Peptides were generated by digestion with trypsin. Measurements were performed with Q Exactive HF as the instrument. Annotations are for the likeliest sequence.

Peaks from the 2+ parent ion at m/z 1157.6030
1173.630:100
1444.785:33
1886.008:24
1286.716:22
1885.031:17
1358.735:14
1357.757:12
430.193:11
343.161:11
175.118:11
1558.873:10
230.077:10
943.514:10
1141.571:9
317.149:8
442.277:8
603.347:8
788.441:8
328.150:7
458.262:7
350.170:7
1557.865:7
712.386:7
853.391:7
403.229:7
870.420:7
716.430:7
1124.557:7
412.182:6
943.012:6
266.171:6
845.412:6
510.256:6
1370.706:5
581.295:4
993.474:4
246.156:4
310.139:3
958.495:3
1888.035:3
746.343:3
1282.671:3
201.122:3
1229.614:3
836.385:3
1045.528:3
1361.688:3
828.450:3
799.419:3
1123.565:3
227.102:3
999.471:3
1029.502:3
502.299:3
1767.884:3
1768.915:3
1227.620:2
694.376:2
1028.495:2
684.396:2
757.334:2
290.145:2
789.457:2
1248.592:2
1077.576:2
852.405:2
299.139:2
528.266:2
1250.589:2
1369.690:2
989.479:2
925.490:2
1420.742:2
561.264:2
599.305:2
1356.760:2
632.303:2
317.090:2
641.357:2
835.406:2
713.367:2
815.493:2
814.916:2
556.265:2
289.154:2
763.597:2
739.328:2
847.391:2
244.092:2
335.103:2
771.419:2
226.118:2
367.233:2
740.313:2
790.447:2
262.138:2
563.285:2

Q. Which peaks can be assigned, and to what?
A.
  175.118 y1
  290.145 y2
  403.229 y3
  502.299 y4
  603.347 y5
  716.430 y6
  815.493 y7
  1173.630 y10
  1286.716 y11
  1357.757 y12
  1444.785 y13
  1557.865 y14
  1885.031 y17
  943.012 y17++
  230.077 b2
  343.161 b3
  430.193 b4
  757.334 b7
  870.420 b8
  1028.495 b10
  1141.571 b11
  412.182 b4-H2O
  739.328 b7-H2O
  740.313 b7-NH3
  852.405 b8-H2O
  853.391 b8-NH3
  1123.565 b11-H2O
  1124.557 b11-NH3
  201.122 LS internal
  227.102 PE internal
  310.139 PET-H2O internal
  328.150 PET internal
  528.266 PETLS internal
  599.305 PETLSA internal
  943.514 y17++ iso1
  1029.502 b10 iso1
  1558.873 y14 iso1

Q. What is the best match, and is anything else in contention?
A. {"DNLSPETLSALPC(+57.02)TVLTVIDR": "99%"}

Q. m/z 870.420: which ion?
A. The peak at m/z 870.420 is b8: the first 8 residues (DNLSPETL), charge 1+.

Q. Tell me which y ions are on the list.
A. y1, y2, y3, y4, y5, y6, y7, y10, y11, y12, y13, y14 and y17.

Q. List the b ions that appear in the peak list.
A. b2, b3, b4, b7, b8, b10 and b11.